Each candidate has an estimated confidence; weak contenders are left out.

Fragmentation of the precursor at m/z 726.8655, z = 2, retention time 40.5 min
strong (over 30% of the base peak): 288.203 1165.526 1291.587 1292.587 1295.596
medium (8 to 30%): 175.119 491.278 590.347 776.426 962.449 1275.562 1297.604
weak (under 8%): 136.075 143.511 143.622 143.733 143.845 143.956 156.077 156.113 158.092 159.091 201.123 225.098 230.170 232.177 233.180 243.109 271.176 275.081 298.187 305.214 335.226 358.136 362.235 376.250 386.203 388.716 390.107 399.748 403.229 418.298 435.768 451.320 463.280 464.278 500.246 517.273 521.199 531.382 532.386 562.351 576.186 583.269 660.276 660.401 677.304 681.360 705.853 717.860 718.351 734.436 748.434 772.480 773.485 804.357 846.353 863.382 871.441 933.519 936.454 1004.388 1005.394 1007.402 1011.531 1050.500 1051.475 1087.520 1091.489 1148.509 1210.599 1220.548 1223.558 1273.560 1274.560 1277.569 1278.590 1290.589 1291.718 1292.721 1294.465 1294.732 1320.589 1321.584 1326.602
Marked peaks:
mz,ion
288.203,y2
1165.526,b7
175.119,y1
590.347,b3
491.278,b2
776.426,b4
962.449,y7
863.382,y6
1148.509,b7-17
936.454,b5
718.351,prec-17^2
271.176,y2-17
158.092,y1-17
390.107,C[Carbamidomethyl]ND internal
677.304,y5
562.351,a3
305.214,cleaved tag
748.434,a4
159.091,imm W
362.235,b1
660.276,y5-17
386.203,y3-17
517.273,y4
1050.500,b6
463.280,a2
1091.489,y8
717.860,prec-18^2
403.229,y3
500.246,y4-17
576.186,WC[Carbamidomethyl]ND internal
275.081,C[Carbamidomethyl]N internal
846.353,y6-17
First choice: [TMTpro]-GEVWC[Carbamidomethyl]NDIR
Match confidence: secure, 99%
Modifications: a TMTpro tag on the N-terminus and carbamidomethylation on C5
Molecular formula: C56[13C]7H98N16[15N]2O19S
Calculated monoisotopic mass: 1451.7152 Da
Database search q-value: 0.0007
Source protein: Mitochondrial intermediate peptidase (Mipep, A6H611)
Residues: 408-416
Organism: Mus musculus
Precursor neutral mass: 1451.716 Da
Residues whose order the peaks leave open: none

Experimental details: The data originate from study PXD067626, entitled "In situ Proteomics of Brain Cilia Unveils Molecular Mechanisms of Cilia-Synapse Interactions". Sample organism: Mus musculus. Conditions of this sample: extract: streptavidin-enriched biotinylated proteins; fraction: fraction 4. The proteins underwent trypsin digestion. The fragments were produced by HCD.